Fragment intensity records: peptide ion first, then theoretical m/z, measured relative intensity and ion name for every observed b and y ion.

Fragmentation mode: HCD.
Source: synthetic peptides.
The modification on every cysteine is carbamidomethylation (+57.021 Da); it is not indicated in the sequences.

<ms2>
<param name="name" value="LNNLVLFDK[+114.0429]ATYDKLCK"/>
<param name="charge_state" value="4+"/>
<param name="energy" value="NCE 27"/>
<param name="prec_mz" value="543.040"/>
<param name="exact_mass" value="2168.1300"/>
<mz>147.113 228.134 307.143 342.177 414.217 420.228 452.559 455.261 464.234 499.752 501.582 539.276 548.323 554.330 609.994 620.821 648.008 663.349 667.414 675.015 678.335 686.023 751.869 808.411 826.413 857.945 914.487 927.460 998.498</mz>
<relInt>30 330 70 280 30 50 20 270 40 90 230 240 70 200 30 200 60 70 50 50 500 90 1000 940 60 530 100 80 80</relInt>
<ion>"y1" "b2" "y2" "b3" "y9^3+" "y3" "y10^3+" "b4" "y7^2+" "y8^2+" "y11^3+" "y12^3+" "y4" "b5" "y14^3+" "y9^2+" "y15^3+" "y5" "b6" "b16^3+" "y10^2+" "y16^3+" "y11^2+" "y12^2+" "y6" "y13^2+" "y14^2+" "y7" "y8"</ion>
</ms2>

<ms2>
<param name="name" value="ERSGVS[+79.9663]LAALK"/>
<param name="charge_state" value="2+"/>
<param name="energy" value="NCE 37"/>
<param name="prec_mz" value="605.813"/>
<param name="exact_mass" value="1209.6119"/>
<mz>147.113 260.197 286.151 331.234 402.271 515.355 529.273 809.355 880.392 951.430</mz>
<relInt>1000 580 60 280 100 40 70 40 90 90</relInt>
<ion>"y1" "y2" "b2" "y3" "y4" "y5" "b5" "b7" "b8" "b9"</ion>
</ms2>

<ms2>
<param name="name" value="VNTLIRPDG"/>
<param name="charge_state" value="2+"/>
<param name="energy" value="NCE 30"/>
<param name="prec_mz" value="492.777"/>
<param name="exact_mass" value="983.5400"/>
<mz>214.119 288.119 315.166 444.220 557.304 670.388 771.436 885.479</mz>
<relInt>460 140 260 320 890 510 1000 280</relInt>
<ion>"b2" "y3" "b3" "y4" "y5" "y6" "y7" "y8"</ion>
</ms2>

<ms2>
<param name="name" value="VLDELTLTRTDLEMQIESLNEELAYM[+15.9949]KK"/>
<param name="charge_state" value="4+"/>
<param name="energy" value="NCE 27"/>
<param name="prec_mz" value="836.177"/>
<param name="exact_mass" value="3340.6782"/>
<mz>147.113 213.160 328.187 422.243 457.229 570.313 571.282 585.307 629.338 656.344 671.340 735.861 750.401 769.428 792.403 815.921 819.738 853.421 856.432 891.115 898.470 921.952 924.798 962.493 986.474 1005.507 1027.513 1043.016 1043.849 1044.530 1081.544 1141.556 1151.053 1254.640 1257.668 1341.672 1470.714 1499.795</mz>
<relInt>25 235 86 25 62 25 37 37 25 37 62 74 25 25 74 12 25 74 37 74 25 49 222 136 49 99 25 37 753 1000 161 62 12 25 12 37 37 25</relInt>
<ion>"y1" "b2" "b3" "y3" "b4" "b5" "y9^2+" "y4" "b11^2+" "y5" "y11^2+" "y12^2+" "b13^2+" "y6" "y13^2+" "b14^2+" "y20^3+" "y21^3+" "y14^2+" "y22^3+" "y7" "y15^2+" "y23^3+" "y24^3+" "y16^2+" "y25^3+" "y8" "y17^2+" "y26^3+" "b18^2+" "y27^3+" "y9" "y19^2+" "y10" "b11" "y11" "y12" "b13"</ion>
</ms2>